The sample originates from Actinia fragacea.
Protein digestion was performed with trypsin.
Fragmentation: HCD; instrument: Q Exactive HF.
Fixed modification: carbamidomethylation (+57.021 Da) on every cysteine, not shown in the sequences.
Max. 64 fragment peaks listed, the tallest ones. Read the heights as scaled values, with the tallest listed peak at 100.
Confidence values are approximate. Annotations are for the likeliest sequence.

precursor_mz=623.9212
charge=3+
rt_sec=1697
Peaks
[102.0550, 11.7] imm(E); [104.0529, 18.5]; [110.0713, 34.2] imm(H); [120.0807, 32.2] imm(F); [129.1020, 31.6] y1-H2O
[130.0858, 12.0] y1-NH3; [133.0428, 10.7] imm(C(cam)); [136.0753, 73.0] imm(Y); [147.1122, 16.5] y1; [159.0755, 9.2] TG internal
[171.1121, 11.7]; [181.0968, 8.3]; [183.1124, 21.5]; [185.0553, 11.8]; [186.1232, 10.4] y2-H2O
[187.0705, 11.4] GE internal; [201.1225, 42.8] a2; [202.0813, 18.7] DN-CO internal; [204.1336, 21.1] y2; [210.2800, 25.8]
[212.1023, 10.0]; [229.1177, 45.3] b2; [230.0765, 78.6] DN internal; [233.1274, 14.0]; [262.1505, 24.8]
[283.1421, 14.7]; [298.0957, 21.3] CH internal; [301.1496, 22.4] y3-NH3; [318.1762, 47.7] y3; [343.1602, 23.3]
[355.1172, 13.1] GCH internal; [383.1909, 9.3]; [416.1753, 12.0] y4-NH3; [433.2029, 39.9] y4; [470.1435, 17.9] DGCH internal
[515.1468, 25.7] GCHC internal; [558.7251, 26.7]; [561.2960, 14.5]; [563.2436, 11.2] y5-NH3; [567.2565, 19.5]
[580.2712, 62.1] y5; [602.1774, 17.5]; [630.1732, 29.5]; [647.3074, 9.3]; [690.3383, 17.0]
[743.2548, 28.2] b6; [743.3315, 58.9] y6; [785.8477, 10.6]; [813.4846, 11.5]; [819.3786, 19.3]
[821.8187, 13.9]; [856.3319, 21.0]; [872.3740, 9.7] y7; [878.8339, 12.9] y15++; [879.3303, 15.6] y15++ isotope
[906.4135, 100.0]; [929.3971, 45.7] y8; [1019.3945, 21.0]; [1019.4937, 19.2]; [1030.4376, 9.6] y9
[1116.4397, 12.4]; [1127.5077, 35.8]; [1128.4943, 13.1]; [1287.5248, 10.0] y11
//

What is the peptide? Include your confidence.
LDGCHCPTGEYFDNGK
Certainty: 0.99

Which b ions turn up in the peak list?
b2 and b6.

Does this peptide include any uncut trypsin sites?
Zero.